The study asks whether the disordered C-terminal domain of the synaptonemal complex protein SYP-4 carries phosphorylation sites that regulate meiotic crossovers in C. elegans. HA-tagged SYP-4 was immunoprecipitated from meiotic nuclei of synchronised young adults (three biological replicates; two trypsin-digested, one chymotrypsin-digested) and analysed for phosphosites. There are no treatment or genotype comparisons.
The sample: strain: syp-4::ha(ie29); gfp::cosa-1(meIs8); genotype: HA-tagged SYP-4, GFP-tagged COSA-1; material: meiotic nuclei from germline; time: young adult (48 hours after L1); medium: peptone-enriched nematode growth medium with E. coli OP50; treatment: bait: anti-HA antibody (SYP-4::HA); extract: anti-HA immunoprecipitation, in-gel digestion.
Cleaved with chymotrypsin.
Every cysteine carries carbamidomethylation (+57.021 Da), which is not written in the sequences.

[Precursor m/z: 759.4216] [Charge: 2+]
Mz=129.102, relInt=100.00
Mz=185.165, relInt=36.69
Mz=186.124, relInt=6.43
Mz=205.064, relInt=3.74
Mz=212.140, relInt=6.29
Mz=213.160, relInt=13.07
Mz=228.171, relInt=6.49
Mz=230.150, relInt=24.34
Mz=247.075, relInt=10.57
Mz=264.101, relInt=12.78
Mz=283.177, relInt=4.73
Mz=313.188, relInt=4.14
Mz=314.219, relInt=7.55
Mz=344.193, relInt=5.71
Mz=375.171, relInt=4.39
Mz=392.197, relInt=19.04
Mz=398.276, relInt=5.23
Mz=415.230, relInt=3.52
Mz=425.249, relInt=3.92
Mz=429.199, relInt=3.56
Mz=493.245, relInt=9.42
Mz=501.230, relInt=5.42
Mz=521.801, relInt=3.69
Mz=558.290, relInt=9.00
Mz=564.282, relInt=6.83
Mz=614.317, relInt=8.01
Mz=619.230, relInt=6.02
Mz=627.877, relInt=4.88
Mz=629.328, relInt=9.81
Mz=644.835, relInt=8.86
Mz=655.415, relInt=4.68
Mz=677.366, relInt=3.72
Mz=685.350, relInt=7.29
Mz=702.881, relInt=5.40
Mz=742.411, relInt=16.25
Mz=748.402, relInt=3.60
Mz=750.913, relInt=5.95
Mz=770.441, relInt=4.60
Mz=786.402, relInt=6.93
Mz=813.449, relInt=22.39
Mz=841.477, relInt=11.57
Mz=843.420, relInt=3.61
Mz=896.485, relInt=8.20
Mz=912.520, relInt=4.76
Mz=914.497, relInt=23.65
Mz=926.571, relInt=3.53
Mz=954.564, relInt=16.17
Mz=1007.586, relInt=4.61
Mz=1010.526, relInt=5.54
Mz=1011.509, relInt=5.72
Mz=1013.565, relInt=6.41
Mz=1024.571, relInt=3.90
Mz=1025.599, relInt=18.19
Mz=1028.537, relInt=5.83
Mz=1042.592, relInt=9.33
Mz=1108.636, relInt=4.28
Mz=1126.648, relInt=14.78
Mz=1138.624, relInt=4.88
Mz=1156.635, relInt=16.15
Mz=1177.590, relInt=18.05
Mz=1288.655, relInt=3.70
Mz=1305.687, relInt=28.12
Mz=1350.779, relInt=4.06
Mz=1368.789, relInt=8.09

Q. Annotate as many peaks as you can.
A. 264.10 y2 | 392.20 y3 | 493.25 y4 | 564.28 y5 | 677.37 y6 | 748.40 y7 | 1177.59 y11 | 1305.69 y12 | 702.88 y13^2 | 213.16 b2 | 398.28 b4 | 655.42 b6 | 770.44 b7 | 841.48 b8 | 954.56 b9 | 1025.60 b10 | 1126.65 b11 | 627.88 b12^2 | 1368.79 b13 | 247.08 y2-17 | 375.17 y3-17 | 1288.66 y12-17 | 644.84 y12-17^2 | 1007.59 b10-18 | 1108.64 b11-18 | 1350.78 b13-18 | 185.17 a2 | 926.57 a9 | 750.91 precursor-17^2 | 186.12 int(KG) | 212.14 int(TK-18) | 228.17 int(VK) | 230.15 int(TK) | 314.22 int(KGK) | 344.19 int(TKN) | 415.23 int(ATKN) | 429.20 int(EDAL)

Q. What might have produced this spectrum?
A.
1. IVKGKEDALATKNM (99%)